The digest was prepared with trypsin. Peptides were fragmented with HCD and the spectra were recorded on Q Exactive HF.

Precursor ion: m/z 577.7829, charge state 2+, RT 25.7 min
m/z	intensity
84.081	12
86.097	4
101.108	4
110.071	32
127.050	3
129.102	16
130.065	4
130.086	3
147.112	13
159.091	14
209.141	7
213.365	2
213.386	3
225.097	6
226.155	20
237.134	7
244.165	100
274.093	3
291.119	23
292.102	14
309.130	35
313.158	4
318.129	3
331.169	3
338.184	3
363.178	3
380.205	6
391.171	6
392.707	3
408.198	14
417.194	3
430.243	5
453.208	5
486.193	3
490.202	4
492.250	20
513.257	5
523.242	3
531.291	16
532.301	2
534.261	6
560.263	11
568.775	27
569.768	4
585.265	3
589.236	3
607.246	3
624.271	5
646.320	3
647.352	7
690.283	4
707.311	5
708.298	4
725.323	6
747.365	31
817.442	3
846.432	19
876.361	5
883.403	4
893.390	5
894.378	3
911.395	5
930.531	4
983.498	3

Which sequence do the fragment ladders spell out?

The neutral mass of the precursor (m/z 577.7829, 2+) is 1153.551 Da.

Reading from the C-terminal end, the y series starts at water plus a proton (19.018):
y1 147.112: +128.094 = K
y2 244.165: +97.053 = P
y3 430.243: +186.078 = W
y4 531.291: +101.048 = T
y5 646.320: +115.029 = D
y6 747.365: +101.045 = T
y7 846.432: +99.067 = V
y8 983.498: +137.066 = H
Delta mass, final y ion to intact peptide (MH+): 171.06 = a gap consistent with G + N

Reading the b ions from the N-terminus, with a proton (1.007) as the start:
b 309.130: +308.123 = an open gap
b 408.198: +99.068 = V
b 624.271: +216.073 = a gap consistent with D + T, or E + S
b 725.323: +101.052 = T
b 911.395: +186.072 = W
MH+ - H2O - last b ion: 225.15 = a gap consistent with K + P

Partial sequence: [gap 171.06]HVTDTWPK.

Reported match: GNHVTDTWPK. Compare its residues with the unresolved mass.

GN accounts for the 171.06 gap (calc. 171.064).
The peptide's calculated mass is 1153.552 Da.

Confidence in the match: almost certain
Fragment assignments:
m/z 147.112: y1
m/z 244.165: y2
m/z 430.243: y3
m/z 531.291: y4
m/z 646.320: y5
m/z 747.365: y6
m/z 846.432: y7
m/z 983.498: y8
m/z 492.250: y8^2+
m/z 309.130: b3
m/z 408.198: b4
m/z 624.271: b6
m/z 725.323: b7
m/z 911.395: b8
m/z 129.102: y1-18
m/z 130.086: y1-17
m/z 226.155: y2-18
m/z 291.119: b3-18
m/z 292.102: b3-17
m/z 391.171: b4-17
m/z 607.246: b6-17
m/z 707.311: b7-18
m/z 708.298: b7-17
m/z 893.390: b8-18
m/z 894.378: b8-17
m/z 380.205: a4
m/z 883.403: a8
m/z 568.775: prec-18^2+
m/z 209.141: internal HV-28
m/z 237.134: internal HV
m/z 318.129: internal TDT
m/z 338.184: internal HVT
m/z 417.194: internal VTDT
m/z 453.208: internal HVTD
m/z 84.081: Imm-K-17
m/z 101.108: Imm-K
m/z 110.071: Imm-H
m/z 159.091: Imm-W